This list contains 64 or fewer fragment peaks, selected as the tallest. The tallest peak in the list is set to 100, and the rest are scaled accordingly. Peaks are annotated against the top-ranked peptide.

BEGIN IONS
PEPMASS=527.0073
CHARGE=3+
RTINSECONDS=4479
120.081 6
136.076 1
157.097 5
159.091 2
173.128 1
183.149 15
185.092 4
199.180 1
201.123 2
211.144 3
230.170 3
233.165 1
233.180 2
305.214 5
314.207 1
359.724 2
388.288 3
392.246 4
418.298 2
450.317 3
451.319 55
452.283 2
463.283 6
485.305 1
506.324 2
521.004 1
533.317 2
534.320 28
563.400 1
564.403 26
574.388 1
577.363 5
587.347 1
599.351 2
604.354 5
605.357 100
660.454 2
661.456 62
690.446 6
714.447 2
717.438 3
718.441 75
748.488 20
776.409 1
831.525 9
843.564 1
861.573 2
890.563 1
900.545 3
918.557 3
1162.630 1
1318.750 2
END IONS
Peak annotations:
451.319 y1 +K(tmtpro)
564.403 y2 +I
661.456 y3 +P
748.488 y4 +S
861.573 y5 +L
392.246 b1 +(tmtpro)-S
463.283 b2 +A
534.320 b3 +A
605.357 b4 +A
718.441 b5 +L
831.525 b6 +L
918.557 b7 +S
843.564 y5-H2O
587.347 b4-H2O
900.545 b7-H2O
506.324 a3
577.363 a4
690.446 a5
890.563 a7
521.004 precursor-H2O 3+
157.097 internal-SP-CO
173.128 internal-LS-CO
183.149 internal-PI-CO
185.092 internal-SP
201.123 internal-LS
211.144 internal-PI
314.207 internal-LLS
305.214 tag ion
Best hit: (tmtpro)-SAAALLSPIK(tmtpro)
Estimated probability: 0.99
Molecular formula: C60[13C]14H129N13[15N]4O19
Share of listed intensity explained: 89%
Bond coverage: 9 of 9
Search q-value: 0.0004
Protein: Ankyrin-3 (Ank3, O70511)
Location: 1848-1857
Protein's organism: Rattus norvegicus

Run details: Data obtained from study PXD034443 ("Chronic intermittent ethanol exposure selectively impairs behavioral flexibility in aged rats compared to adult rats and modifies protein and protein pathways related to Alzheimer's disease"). Biological source: Rattus norvegicus. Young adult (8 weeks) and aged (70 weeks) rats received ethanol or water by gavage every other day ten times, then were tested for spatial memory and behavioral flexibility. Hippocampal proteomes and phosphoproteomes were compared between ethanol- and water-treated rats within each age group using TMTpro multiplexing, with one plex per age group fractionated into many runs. Conditions of this sample: material: hippocampus; time: young adult (8 weeks old at start); tmt mix: ethanol gavage and water gavage rats; fraction: 19. Protease: trypsin. Measured on Q Exactive HF.